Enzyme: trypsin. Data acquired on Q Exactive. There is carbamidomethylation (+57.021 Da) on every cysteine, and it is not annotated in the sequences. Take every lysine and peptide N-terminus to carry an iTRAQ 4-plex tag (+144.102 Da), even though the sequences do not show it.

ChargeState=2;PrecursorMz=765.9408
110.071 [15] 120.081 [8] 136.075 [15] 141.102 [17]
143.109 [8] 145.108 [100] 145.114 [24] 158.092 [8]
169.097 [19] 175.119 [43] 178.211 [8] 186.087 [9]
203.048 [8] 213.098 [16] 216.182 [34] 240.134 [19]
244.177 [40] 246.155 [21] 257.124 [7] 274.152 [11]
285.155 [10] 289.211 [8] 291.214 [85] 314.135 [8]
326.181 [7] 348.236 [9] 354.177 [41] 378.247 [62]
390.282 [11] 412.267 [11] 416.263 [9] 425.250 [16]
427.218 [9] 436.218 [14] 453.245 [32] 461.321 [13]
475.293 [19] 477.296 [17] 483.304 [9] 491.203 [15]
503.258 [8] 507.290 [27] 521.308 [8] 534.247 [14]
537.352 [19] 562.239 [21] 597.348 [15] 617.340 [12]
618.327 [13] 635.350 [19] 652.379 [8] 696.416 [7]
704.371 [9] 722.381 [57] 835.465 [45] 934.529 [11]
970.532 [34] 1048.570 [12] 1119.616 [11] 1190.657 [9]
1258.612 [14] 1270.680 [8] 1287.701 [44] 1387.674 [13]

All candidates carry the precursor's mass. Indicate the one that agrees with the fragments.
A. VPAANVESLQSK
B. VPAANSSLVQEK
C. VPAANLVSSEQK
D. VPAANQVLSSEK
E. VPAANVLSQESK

The answer is E, VPAANVLSQESK.

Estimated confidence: high
Peaks accounted for:
internal-PA-CO 141.102
cleaved tag 145.108
internal-AN-CO 158.092
internal-PA 169.097
internal-AN 186.087
a1 216.182
internal-PAA 240.134
b1 244.177
internal-AAN 257.124
internal-ANV 285.155
y1 291.214
internal-PAAN 354.177
y2 378.247
b3 412.267
internal-PAANV 453.245
b4 483.304
y3 507.290
b5 597.348
y4-H2O 617.340
y4-NH3 618.327
y4 635.350
b6 696.416
y5-H2O 704.371
y5 722.381
y6 835.465
y7 934.529
y8 1048.570
y9 1119.616
y10 1190.657
y11-NH3 1270.680
y11 1287.701